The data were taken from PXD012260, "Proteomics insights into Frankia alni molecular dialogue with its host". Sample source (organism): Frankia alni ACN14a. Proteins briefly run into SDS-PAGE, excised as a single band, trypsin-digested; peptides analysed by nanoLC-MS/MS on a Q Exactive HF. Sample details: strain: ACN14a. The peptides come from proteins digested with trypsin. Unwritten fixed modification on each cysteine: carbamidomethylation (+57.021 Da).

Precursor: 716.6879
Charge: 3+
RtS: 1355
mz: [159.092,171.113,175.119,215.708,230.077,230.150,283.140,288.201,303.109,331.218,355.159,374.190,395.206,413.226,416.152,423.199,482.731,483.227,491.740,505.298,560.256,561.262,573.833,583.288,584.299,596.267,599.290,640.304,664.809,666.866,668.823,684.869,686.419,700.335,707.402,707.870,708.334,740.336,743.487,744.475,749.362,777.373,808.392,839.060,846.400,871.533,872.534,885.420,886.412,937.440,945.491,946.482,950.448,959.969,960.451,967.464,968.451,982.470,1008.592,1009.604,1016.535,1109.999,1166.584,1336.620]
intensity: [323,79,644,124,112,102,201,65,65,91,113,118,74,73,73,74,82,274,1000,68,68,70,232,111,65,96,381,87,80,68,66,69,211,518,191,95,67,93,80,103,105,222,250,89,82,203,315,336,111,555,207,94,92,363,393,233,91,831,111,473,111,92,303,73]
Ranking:
  TKPPFPGSPGAEPGQTGETHR (confidence 0.90)
Formula: C93H142N28O31
Precursor error: +1.1 ppm
Matched intensity: 45%
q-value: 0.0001
Protein's organism: Frankia alni
Neutral mass: 2147.042 Da
Ions assigned:
m/z 175.119: y1 +R
m/z 413.226: y3 +TH
m/z 599.290: y5 +GE
m/z 700.335: y6 +T
m/z 885.420: y8 +GQ
m/z 982.470: y9 +P
m/z 491.740: y9 2+
m/z 1336.620: y13
m/z 668.823: y13 2+
m/z 959.969: y19 2+
m/z 640.304: y19 3+
m/z 230.150: b2 +TK
m/z 1166.584: b12
m/z 482.731: y9-H2O 2+
m/z 483.227: y9-NH3 2+
m/z 283.140: internal PGQ
m/z 355.159: internal PGAE
m/z 583.288: internal PPFPGS